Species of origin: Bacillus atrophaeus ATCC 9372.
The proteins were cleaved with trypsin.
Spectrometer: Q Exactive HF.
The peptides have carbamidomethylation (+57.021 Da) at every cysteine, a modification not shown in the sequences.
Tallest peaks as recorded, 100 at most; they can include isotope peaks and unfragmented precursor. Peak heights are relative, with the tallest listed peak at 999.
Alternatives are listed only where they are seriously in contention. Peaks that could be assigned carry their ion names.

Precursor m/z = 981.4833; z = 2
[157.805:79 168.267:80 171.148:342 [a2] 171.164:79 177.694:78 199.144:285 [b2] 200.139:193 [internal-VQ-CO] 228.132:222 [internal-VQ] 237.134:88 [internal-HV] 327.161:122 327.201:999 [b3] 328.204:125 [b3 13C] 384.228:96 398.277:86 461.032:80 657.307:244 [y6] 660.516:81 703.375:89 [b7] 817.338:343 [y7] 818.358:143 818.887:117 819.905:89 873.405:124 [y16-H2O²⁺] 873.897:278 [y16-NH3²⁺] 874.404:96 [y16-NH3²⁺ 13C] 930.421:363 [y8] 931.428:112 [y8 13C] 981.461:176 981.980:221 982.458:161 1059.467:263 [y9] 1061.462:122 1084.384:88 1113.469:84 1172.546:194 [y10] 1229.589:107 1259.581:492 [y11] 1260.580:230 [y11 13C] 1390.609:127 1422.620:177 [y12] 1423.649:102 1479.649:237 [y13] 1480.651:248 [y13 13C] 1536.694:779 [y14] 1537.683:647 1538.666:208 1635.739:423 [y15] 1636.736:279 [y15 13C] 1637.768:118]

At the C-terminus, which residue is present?
K = lysine.

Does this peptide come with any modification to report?
No.

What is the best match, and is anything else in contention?
- VVQVGGYSLELCGGCHVK (almost certain, 99%)

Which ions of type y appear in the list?
y6, y7, y8, y9, y10, y11, y12, y13, y14 and y15.

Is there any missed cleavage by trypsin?
No.